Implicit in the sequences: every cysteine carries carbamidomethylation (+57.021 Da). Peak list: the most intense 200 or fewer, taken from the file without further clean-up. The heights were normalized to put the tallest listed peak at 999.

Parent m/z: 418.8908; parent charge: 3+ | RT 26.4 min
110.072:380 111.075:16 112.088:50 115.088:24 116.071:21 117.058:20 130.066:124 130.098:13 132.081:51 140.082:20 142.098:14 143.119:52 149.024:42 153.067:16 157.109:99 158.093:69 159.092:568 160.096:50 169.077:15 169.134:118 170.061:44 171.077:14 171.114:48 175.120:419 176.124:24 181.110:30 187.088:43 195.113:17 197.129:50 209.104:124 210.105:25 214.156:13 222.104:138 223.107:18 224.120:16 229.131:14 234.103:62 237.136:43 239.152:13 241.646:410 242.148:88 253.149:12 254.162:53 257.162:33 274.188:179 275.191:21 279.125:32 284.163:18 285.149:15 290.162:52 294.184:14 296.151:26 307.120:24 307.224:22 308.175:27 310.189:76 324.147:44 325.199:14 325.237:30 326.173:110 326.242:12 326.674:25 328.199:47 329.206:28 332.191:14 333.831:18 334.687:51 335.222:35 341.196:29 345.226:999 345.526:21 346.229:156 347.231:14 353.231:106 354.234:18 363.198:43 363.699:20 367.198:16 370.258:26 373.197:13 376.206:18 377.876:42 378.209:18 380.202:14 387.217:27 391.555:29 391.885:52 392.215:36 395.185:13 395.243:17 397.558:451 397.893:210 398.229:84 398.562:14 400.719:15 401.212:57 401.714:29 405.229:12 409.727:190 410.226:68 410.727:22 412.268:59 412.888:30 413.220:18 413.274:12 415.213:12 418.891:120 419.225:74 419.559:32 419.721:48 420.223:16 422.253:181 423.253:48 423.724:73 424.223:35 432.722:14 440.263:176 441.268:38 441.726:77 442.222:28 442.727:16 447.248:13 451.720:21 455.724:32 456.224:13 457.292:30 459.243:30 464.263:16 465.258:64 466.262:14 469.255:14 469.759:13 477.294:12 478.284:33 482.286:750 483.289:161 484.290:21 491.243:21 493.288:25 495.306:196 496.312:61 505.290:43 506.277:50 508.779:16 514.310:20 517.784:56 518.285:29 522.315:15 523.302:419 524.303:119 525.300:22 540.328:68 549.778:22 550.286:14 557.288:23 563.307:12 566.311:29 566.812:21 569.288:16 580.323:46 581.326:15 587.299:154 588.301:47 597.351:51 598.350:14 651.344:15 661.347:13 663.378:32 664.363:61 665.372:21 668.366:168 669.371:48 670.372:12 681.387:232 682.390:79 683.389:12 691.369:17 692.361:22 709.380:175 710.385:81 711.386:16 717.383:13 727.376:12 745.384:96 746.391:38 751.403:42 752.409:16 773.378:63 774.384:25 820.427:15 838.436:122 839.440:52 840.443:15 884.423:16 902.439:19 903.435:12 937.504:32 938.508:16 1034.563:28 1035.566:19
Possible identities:
#1 RPVSM[Oxidation]WHAVR: very high, 99%
Modifications: oxidation on M5
Precursor error: +4.3 ppm
Matched intensity: 72%
Cleavages seen: 9 of 9
Protein match: Synaptotagmin-12 (SYT12, Q8IV01)
Residues: 410-419
Fragment annotation: [(345.226, "y(3)"), (482.286, "y(4)"), (159.092, "imm. W"), (397.558, "p-CH4SO+++"), (175.120, "y(1)"), (523.302, "b(5)-CH4SO"), (241.646, "y(4)++"), (110.072, "imm. H"), (397.893, "p-CH4SO+++ 13C"), (422.253, "b(4)-H2O"), (274.188, "y(2)"), (440.263, "b(4)"), (709.380, "b(6)-CH4SO"), (668.366, "y(5)"), (483.289, "y(4) 13C"), (346.229, "y(3) 13C"), (587.299, "b(5)"), (209.104, "internal HA"), (838.436, "y(7)-CH4SO"), (418.891, "p+++"), (524.303, "b(5)-CH4SO 13C"), (169.134, "internal PV-CO"), (326.173, "y(5)-NH3++"), (353.231, "b(3)"), (157.109, "y(1)-H2O"), (745.384, "a(6)"), (242.148, "y(4)++ 13C"), (398.229, "p-CH4SO+++ 13C2"), (710.385, "b(6)-CH4SO 13C"), (419.225, "p+++ 13C"), (158.093, "y(1)-NH3"), (465.258, "y(4)-NH3"), (773.378, "b(6)"), (412.268, "a(4)"), (517.784, "y(9)-CH4SO++"), (254.162, "b(2)"), (143.119, "internal AV-CO"), (839.440, "y(7)-CH4SO 13C"), (334.687, "y(5)++"), (160.096, "imm. W 13C"), (197.129, "internal PV"), (112.088, "imm. R-NH3"), (423.253, "b(4)-H2O 13C"), (419.721, "y(7)-CH4SO++"), (669.371, "y(5) 13C"), (171.114, "internal AV"), (328.199, "y(3)-NH3"), (588.301, "b(5) 13C"), (324.147, "internal WH"), (237.136, "b(2)-NH3"), (751.403, "y(6)-CH4SO"), (746.391, "a(6) 13C"), (441.268, "b(4) 13C"), (335.222, "b(3)-H2O"), (257.162, "y(2)-NH3"), (419.559, "p+++ 13C2"), (937.504, "y(8)-CH4SO"), (455.724, "b(7)++"), (181.110, "internal HA-CO"), (325.237, "a(3)"), (412.888, "p-H2O+++"), (518.285, "y(9)-CH4SO++ 13C"), (1034.563, "y(9)-CH4SO"), (308.175, "internal HAV"), (296.151, "internal WH-CO"), (326.674, "y(5)-NH3++ 13C"), (774.384, "b(6) 13C"), (176.124, "y(1) 13C"), (549.778, "y(9)++"), (275.191, "y(2) 13C"), (491.243, "b(8)++"), (451.720, "y(7)++"), (484.290, "y(4) 13C2"), (902.439, "y(7)"), (1035.566, "y(9)-CH4SO 13C"), (354.234, "b(3) 13C"), (284.163, "internal PVS"), (413.220, "p-H2O+++ 13C"), (884.423, "y(7)-H2O"), (752.409, "y(6)-CH4SO 13C"), (420.223, "y(7)-CH4SO++ 13C"), (569.288, "b(5)-H2O"), (711.386, "b(6)-CH4SO 13C2"), (111.075, "imm. H 13C"), (938.508, "y(8)-CH4SO 13C"), (840.443, "y(7)-CH4SO 13C2"), (285.149, "b(5)-H2O++"), (651.344, "y(5)-NH3"), (347.231, "y(3) 13C2"), (398.562, "p-CH4SO+++ 13C3"), (466.262, "y(4)-NH3 13C"), (395.185, "internal WHA"), (456.224, "b(7)++ 13C"), (670.372, "y(5) 13C2"), (413.274, "a(4) 13C"), (326.242, "a(3) 13C"), (903.435, "y(7) 13C")]

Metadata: The specimen is from Homo sapiens. The protease used was trypsin. Tandem mass spectra were obtained by HCD.